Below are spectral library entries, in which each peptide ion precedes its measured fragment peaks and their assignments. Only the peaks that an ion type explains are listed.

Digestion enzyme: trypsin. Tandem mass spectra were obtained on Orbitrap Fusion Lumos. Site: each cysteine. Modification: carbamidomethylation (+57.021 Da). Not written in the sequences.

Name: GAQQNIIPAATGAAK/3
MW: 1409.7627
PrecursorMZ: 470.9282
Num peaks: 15
129.066 43 b2
129.102 35 y1-H2O
130.086 25 y1-NH3
147.113 52 y1
200.103 50 int. GAA
239.114 39 b3-H2O
240.098 82 b3-NH3
257.125 30 b3
447.258 15 y5
499.227 16 b5
518.295 18 y6
589.330 17 y7
595.285 17 b6-NH3
612.310 21 b6
686.385 100 y8
Match probability: 99%

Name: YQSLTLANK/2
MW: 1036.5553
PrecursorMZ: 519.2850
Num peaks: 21
129.102 16 y1-H2O
130.086 5 y1-NH3
136.076 100 imm. Y
147.113 11 y1
201.123 7 int. SL
244.129 6 y2-NH3
261.156 20 y2
275.103 15 b2-NH3
284.161 6 int. SLT-H2O
292.130 22 b2
302.172 7 int. SLT
332.193 21 y3
445.278 14 y4
546.323 19 y5
659.409 11 y6
728.428 5 y7-H2O
729.412 5 y7-NH3
746.443 84 y7
856.485 15 y8-H2O
857.474 24 y8-NH3
874.501 9 y8
Match probability: 99%

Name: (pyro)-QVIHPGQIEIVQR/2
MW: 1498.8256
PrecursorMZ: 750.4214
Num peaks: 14
175.119 9 y1
283.140 4 int. PGQ
433.257 14 a4
461.251 12 b4
515.332 3 y4
520.298 3 y9++
525.267 3 int. PGQIE
638.351 2 int. PGQIEI
644.372 4 y5
757.454 5 y6
942.539 16 y8
985.503 3 b9
1039.589 100 y9
1158.635 11 y10-H2O
Match probability: 99%

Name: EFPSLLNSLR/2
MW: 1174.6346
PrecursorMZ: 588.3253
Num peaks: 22
120.080 8 imm. F
157.097 5 int. PS-CO
167.082 3 int. PS-H2O
175.119 6 y1
185.092 8 int. PS
201.123 2 int. SL
249.123 25 a2
259.108 2 b2-H2O
277.118 2 b2
280.166 3 int. PSL-H2O
298.176 4 int. PSL
375.234 3 y3
443.195 1 b4-H2O
472.251 2 y4-NH3
489.278 17 y4
602.362 26 y5
715.445 26 y6
784.466 3 y7-H2O
802.476 47 y7
881.520 2 y8-H2O
882.509 2 y8-NH3
899.529 100 y8
Match probability: 99%